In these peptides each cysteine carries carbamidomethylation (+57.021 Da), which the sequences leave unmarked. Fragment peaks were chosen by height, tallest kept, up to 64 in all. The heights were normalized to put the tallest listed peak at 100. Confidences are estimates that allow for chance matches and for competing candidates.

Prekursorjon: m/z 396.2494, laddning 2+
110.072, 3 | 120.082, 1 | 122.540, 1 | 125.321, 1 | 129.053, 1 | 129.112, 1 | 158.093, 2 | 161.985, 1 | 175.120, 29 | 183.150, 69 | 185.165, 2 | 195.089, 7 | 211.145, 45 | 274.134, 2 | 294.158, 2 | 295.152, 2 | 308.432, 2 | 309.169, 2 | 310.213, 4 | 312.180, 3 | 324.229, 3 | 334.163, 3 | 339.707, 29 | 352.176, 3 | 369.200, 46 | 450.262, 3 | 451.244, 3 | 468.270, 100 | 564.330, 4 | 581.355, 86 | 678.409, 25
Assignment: LPLVGHR
ID confidence: 99%
Modified residues: none
Elemental formula: C36H62N12O8
Monoisotopic mass: 790.4814 Da
Source protein: Protein disulfide-isomerase A4 (PDIA4, P13667)
Position in protein: 394-400
Neutral mass: 790.484 Da
Order not fixed by the main ion series: none
Assigned peaks: 175.120 (y1) | 312.180 (y2) | 369.200 (y3) | 468.270 (y4) | 581.355 (y5) | 678.409 (y6) | 339.707 (y6 2+) | 211.145 (b2) | 324.229 (b3) | 158.093 (y1-NH3) | 295.152 (y2-NH3) | 352.176 (y3-NH3) | 450.262 (y4-H2O) | 451.244 (y4-NH3) | 564.330 (y5-NH3) | 183.150 (a2) | 195.089 (internal-GH) | 294.158 (internal-VGH) | 310.213 (internal-PLV) | 110.072 (imm. H)

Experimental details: This one is from Homo sapiens. Fragmentation was done with HCD.